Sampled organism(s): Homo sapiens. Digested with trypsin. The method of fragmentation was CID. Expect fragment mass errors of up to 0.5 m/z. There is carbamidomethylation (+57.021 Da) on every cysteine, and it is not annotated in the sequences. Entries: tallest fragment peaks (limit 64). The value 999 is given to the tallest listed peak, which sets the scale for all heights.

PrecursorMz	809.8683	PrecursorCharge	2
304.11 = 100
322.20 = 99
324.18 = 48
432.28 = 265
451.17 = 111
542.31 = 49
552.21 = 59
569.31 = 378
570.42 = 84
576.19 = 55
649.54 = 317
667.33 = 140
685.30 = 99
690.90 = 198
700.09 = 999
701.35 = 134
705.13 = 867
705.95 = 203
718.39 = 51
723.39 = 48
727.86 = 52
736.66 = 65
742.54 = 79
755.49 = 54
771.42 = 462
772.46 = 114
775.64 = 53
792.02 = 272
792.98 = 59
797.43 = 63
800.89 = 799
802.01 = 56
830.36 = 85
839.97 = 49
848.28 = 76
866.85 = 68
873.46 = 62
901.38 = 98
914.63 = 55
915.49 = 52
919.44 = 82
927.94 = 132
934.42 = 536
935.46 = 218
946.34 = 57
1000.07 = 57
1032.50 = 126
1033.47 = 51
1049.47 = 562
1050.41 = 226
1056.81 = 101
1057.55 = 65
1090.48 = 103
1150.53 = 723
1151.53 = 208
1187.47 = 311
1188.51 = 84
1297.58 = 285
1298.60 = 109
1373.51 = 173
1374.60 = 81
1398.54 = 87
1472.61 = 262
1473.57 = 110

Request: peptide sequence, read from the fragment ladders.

Precursor (2+) at m/z 809.8683: neutral mass 1617.722 Da.

y ladder as read from the C-terminus, with water plus a proton (19.018) as the base:
y 432.28: +413.26 = a gap of unknown composition
y 569.31: +137.03 = H
y 771.42: +202.11 = tentatively A + M, or D + S, or T + T, order unknown
y 934.42: +163.00 = Y
y 1049.47: +115.05 = D
y 1150.53: +101.06 = T
y 1297.58: +147.05 = F
y 1398.54: +100.96 = T
The last y ion falls 220.19 short of MH+, which corresponds to tentatively G + Y, order unknown

In the b series, reading runs from the N-terminus and begins at a proton (1.007):
b 322.20: +321.19 = a gap of unknown composition
b 685.30: +363.10 = a gap of unknown composition
b 848.28: +162.98 = Y
b 919.44: +71.16 = A
b 1050.41: +130.97 = M
b 1187.47: +137.06 = H
b 1373.51: +186.04 = W
b 1472.61: +99.10 = V
MH+ less water exceeds the last b ion by 128.11, corresponding to K/Q

These steps get as far as [gap 220.19]TFTDYAMHWV(K/Q), leaving the gaps open.

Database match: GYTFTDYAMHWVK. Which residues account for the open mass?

220.19: GY, 220.085 by calculation
Whole peptide: calculated 1617.729 Da, measured 1617.722.

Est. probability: 0.99
Peaks accounted for: {"y3": 432.28, "y4": 569.31, "y6": 771.42, "y7": 934.42, "y8": 1049.47, "y9": 1150.53, "y10": 1297.58, "y10^2": 649.54, "y11": 1398.54, "y11^2": 700.09, "b3": 322.20, "b6": 685.30, "b7": 848.28, "b8": 919.44, "b9": 1050.41, "b10": 1187.47, "b11": 1373.51, "b12": 1472.61, "y11-H2O^2": 690.90, "b3-H2O": 304.11, "b4-H2O": 451.17, "b5-H2O": 552.21, "b6-H2O": 667.33, "b7-H2O": 830.36, "b8-H2O": 901.38, "a5": 542.31, "y8-NH3 or b9-H2O": 1032.50, "parent-H2O^2": 800.89, "y4 isotope": 570.42, "y6 isotope": 772.46, "y7 isotope": 935.46, "y9 isotope": 1151.53, "b10 isotope": 1188.51, "y10 isotope": 1298.60, "b11 isotope": 1374.60, "b12 isotope": 1473.57}